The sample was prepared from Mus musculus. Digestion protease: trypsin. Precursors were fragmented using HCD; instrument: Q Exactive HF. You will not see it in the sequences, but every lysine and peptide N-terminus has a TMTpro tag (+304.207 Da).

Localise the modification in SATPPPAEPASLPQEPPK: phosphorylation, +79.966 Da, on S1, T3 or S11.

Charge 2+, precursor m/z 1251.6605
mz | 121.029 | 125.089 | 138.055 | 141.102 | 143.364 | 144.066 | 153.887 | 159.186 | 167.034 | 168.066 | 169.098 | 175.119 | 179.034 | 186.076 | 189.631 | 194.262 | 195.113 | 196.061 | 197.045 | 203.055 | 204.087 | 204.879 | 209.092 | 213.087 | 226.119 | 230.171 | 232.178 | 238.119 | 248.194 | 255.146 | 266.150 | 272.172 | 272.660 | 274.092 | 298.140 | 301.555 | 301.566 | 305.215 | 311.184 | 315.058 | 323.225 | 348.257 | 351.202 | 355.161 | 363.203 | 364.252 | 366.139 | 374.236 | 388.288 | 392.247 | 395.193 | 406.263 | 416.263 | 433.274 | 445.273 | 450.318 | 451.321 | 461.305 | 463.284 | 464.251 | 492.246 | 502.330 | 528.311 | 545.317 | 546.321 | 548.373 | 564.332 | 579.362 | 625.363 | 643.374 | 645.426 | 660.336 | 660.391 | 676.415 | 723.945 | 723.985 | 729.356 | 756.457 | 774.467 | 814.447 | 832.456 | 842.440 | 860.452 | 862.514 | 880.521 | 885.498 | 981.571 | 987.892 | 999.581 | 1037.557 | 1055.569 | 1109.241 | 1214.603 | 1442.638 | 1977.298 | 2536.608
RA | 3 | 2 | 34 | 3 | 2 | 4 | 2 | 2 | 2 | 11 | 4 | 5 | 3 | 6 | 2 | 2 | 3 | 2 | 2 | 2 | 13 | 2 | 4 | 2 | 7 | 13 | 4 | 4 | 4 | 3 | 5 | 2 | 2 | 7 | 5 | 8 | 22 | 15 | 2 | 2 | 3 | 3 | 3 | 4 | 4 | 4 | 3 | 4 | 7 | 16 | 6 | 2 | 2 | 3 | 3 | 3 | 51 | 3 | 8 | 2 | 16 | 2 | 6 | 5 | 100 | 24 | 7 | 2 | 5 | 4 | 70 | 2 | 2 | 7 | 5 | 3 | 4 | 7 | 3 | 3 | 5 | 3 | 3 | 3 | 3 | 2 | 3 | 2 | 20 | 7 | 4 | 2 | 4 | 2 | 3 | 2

When tested against b3 at 564.332 and b8 at 1055.569, the placement at S11 holds and the placement at T3 does not. Putting the modification on S11 matches b1 at 392.247, b2 at 463.284 and b3 at 564.332; putting it on S1 does not. The modified site is S11, giving SATPPPAEPAS(ph)LPQEPPK.

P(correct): 98%
Peak annotations: 141.102: int. PA-CO; 169.098: int. PA; 195.113: int. PP; 226.119: int. PQ; 266.150: int. PPA; 298.140: int. PAE; 305.215: tag ion; 355.161: int. PQE; 363.203: int. PPPA; 364.252: a1; 392.247: b1; 395.193: int. PPAE; 445.273: b2-H2O; 451.321: y1; 463.284: b2; 492.246: int. PPPAE; 546.321: b3-H2O; 548.373: y2; 564.332: b3; 643.374: b4-H2O; 645.426: y3; 756.457: y4-H2O; 774.467: y4; 885.498: y5-NH3; 981.571: y6-H2O; 999.581: y6; 1037.557: b8-H2O; 1055.569: b8